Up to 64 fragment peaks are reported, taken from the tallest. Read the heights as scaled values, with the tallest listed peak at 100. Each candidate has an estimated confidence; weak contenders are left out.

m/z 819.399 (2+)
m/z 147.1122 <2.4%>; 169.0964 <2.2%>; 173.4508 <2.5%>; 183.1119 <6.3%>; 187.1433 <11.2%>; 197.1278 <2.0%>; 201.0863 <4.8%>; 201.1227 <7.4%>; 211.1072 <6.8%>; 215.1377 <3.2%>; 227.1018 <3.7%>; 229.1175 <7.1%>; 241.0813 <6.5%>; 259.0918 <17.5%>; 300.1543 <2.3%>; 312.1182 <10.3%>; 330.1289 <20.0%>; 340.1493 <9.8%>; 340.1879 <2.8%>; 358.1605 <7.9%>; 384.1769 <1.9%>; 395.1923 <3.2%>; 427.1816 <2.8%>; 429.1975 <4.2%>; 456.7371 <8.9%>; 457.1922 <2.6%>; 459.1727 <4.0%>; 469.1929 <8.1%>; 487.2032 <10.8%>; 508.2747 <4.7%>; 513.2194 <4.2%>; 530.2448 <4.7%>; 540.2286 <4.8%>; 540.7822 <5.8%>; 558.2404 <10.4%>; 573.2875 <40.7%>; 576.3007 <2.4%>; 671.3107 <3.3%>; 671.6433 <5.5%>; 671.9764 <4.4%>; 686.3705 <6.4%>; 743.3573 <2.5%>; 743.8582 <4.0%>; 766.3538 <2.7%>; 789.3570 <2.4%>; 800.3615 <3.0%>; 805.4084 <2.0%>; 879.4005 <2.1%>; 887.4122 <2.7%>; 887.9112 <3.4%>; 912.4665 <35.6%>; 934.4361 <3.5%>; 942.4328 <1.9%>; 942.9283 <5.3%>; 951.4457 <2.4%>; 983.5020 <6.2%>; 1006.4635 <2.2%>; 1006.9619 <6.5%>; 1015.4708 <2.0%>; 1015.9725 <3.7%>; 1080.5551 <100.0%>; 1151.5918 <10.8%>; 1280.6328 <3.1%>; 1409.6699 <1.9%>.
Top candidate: EVEEAPAPEIPEAEK (99%)
Modified residues: none; Formula: C71H112N16O28; Monoisotopic mass: 1636.7832 Da; Protein match: Bacterial transferase hexapeptide repeat protein (CLOSTASPAR_02667, C0D085); Protein positions: 226-240; Organism: [Clostridium] asparagiforme; Measured neutral mass: 1636.783 Da
Peak identities:
y1 +K	147.1122
y5	573.2875
y6 +I	686.3705
y8 +PE	912.4665
y8^2	456.7371
y9 +A	983.5020
y10 +P	1080.5551
y10^2	540.7822
y11 +A	1151.5918
y11^2	576.3007
y12 +E	1280.6328
y13 +E	1409.6699
b2 +EV	229.1175
b3 +E	358.1605
b4 +E	487.2032
b5 +A	558.2404
b2-H2O	211.1072
b3-H2O	340.1493
b4-H2O	469.1929
b5-H2O	540.2286
a2	201.1227
a5	530.2448
AP internal	169.0964
EA internal	201.0863
PE internal	227.1018
EE-H2O internal	241.0813
EE internal	259.0918
EEA-H2O internal	312.1182
EEA internal	330.1289
PEI internal	340.1879
PAPE internal	395.1923
EEAP internal	427.1816
VEEA internal	429.1975
PAPEI internal	508.2747

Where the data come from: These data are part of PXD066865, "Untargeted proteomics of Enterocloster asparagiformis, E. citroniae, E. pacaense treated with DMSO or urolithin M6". Sample conditions: material: cell lysate; treatment: vehicle (DMSO); time: 4 h. Digest: trypsin. Run on Orbitrap Fusion.